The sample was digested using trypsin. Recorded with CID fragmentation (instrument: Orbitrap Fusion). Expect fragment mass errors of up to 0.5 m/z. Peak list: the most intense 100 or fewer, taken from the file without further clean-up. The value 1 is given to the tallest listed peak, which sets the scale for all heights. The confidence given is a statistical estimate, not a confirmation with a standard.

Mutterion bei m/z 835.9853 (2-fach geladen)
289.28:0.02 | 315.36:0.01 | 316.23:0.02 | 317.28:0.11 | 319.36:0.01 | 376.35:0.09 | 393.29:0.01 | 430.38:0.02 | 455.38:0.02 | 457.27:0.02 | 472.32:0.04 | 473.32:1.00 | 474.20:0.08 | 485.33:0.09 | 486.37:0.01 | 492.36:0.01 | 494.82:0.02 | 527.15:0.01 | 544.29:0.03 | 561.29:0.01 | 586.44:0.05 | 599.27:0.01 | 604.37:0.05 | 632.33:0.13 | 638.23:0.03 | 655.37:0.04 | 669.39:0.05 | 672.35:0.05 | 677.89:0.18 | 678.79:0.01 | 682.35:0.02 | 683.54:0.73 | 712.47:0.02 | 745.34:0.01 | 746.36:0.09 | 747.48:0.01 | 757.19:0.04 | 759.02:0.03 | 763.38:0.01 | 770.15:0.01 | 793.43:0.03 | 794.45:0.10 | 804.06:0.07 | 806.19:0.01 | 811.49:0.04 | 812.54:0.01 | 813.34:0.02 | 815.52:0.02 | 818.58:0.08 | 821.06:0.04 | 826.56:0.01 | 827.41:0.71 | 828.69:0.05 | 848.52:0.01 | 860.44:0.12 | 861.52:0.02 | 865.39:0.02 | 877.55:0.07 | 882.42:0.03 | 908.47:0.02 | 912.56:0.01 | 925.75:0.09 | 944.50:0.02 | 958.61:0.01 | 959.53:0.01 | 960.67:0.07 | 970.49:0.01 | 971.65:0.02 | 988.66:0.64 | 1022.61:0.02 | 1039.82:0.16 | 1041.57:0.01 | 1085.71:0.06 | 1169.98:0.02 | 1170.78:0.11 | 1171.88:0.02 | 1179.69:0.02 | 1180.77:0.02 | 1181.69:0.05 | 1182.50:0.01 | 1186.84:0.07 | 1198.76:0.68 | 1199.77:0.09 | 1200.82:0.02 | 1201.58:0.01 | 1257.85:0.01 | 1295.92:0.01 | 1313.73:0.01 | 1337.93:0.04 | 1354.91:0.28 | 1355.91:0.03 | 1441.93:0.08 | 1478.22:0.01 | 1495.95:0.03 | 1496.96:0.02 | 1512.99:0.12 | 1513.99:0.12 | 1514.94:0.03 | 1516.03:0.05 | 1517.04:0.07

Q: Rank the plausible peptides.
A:
1. [+229.1629]-SPAFNNQPLPK[+229.1629] (firm)

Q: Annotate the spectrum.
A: 376.35: y1; 473.32: y2; 586.44: y3; 683.54: y4; 811.49: y5; 925.75: y6; 1039.82: y7; 1186.84: y8; 1354.91: y10; 677.89: y10(2+); 317.28: b1; 485.33: b3; 632.33: b4; 746.36: b5; 860.44: b6; 988.66: b7; 1085.71: b8; 1198.76: b9; 455.38: y2-H2O; 794.45: y5-NH3; 1022.61: y7-NH3; 1337.93: y10-NH3; 971.65: b7-NH3; 1181.69: b9-NH3; 289.28: a1; 457.27: a3; 604.37: a4; 960.67: a7; 1170.78: a9; 827.41: parent-H2O(2+); 474.20: y2 M+1; 486.37: b3 M+1; 747.48: b5 M+1; 812.54: y5 M+1; 861.52: b6 M+1; 1182.50: b9-NH3 M+1; 1199.77: b9 M+1; 1355.91: y10 M+1

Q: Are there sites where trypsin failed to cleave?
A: None.